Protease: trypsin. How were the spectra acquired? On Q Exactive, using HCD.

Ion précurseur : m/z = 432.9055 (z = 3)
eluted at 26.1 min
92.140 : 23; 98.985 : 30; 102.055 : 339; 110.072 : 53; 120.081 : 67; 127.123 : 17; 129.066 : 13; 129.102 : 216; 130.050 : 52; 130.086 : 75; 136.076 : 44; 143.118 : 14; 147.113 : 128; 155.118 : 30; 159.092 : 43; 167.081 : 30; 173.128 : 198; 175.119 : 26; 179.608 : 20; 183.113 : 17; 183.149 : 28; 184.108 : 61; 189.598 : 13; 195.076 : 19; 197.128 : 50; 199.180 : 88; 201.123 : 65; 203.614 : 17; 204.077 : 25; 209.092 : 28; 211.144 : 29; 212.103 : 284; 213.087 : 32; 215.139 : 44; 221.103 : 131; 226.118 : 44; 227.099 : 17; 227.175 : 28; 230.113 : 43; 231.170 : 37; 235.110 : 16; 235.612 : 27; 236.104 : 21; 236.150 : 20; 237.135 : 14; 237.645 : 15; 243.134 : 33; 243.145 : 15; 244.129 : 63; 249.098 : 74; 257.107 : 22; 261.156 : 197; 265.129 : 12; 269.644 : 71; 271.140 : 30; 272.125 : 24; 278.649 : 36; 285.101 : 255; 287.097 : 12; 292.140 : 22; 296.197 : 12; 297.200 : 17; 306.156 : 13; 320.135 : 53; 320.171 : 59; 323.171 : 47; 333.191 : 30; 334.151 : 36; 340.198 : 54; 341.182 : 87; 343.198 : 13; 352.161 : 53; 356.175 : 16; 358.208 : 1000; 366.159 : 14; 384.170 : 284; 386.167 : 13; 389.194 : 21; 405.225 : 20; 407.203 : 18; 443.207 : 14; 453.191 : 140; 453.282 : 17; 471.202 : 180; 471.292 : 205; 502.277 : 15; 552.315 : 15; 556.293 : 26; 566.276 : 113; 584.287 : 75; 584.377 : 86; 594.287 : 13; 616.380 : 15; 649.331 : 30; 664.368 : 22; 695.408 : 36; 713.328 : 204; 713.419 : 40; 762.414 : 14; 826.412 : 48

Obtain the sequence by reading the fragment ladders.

The uncharged mass of the precursor at m/z 432.9055 (3+) is 1295.695 Da.

y fragments, read from the C-terminus, starting with one water and one proton (19.018):
y1 147.113: +128.095 = K
y2 261.156: +114.043 = N
y3 358.208: +97.052 = P
y4 471.292: +113.084 = L/I
y5 584.377: +113.085 = L/I
y6 713.419: +129.042 = E
What is left from the last y ion to MH+: 583.28 = an open gap

b series, reading in from the N-terminus, initial value a proton (1.007):
b2 285.101: +284.094 = a gap, perhaps H + M(+15.99)
b3 384.170: +99.069 = V
b4 471.202: +87.032 = S
b5 584.287: +113.085 = L/I
b6 713.328: +129.041 = E
b7 826.412: +113.084 = L/I

Together the steps give [284.094 Da]VSLELLPNK, with each open stretch written as its mass. I and L are not distinguished.

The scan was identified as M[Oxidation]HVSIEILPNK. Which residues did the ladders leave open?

The gap of 284.094 is M[Oxidation]H, calculated 284.094.
The peptide's calculated mass is 1295.691 Da.

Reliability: 99%
Marked peaks:
mz,ion
147.113,y(1)+
261.156,y(2)+
358.208,y(3)+
179.608,y(3)++
471.292,y(4)+
236.150,y(4)++
584.377,y(5)+
713.419,y(6)+
285.101,b(2)+
384.170,b(3)+
471.202,b(4)+
236.104,b(4)++
584.287,b(5)+
713.328,b(6)+
826.412,b(7)+
129.102,y(1)-H2O+
130.086,y(1)-NH3+
243.145,y(2)-H2O+
244.129,y(2)-NH3+
340.198,y(3)-H2O+
341.182,y(3)-NH3+
453.282,y(4)-H2O+
695.408,y(6)-H2O+
221.103,b(2)-CH4SO+
320.171,b(3)-CH4SO+
366.159,b(3)-H2O+
407.203,b(4)-CH4SO+
453.191,b(4)-H2O+
227.099,b(4)-H2O++
566.276,b(5)-H2O+
649.331,b(6)-CH4SO+
762.414,b(7)-CH4SO+
257.107,a(2)+
356.175,a(3)+
443.207,a(4)+
556.293,a(5)+
173.128,internal-SI-CO
183.113,internal-SI-H2O
183.149,internal-LP-CO
184.108,internal-PN-CO
199.180,internal-IL-CO
201.123,internal-SI
211.144,internal-LP
212.103,internal-PN
215.139,internal-IE-CO
227.175,internal-IL
237.135,internal-HV
243.134,internal-IE
102.055,E immonium
110.072,H immonium